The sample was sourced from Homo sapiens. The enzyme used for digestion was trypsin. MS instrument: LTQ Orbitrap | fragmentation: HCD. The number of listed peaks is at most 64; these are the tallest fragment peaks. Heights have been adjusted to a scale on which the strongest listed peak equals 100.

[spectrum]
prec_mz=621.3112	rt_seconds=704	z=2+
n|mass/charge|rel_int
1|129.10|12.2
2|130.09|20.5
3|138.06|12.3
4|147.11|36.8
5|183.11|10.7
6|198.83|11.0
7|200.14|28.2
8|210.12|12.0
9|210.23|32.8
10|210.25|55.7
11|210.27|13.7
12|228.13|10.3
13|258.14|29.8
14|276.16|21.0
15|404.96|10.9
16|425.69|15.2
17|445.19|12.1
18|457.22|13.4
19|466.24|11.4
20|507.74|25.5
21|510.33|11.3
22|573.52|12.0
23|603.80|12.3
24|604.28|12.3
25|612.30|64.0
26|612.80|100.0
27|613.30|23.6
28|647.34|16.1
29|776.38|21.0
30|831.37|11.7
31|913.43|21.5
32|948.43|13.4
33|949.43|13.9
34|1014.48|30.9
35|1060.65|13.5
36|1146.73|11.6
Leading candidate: QVTHEGNTVEK (high)
Modified residues: none
Calculated mass: 1240.6048 Da
Bond coverage: 6 of 10
Measured neutral mass: 1240.608 Da
Peptide ends: one end was not made by the enzyme
Peak identities:
mz,ion
147.11,y1
276.16,y2
647.34,y6
776.38,y7
913.43,y8
457.22,y8++
1014.48,y9
507.74,y9++
228.13,b2
466.24,b4
129.10,y1-H2O
130.09,y1-NH3
258.14,y2-H2O
210.12,b2-H2O
425.69,b8-NH3++
949.43,b9-NH3
200.14,a2
612.30,p-H2O++
612.80,p-NH3++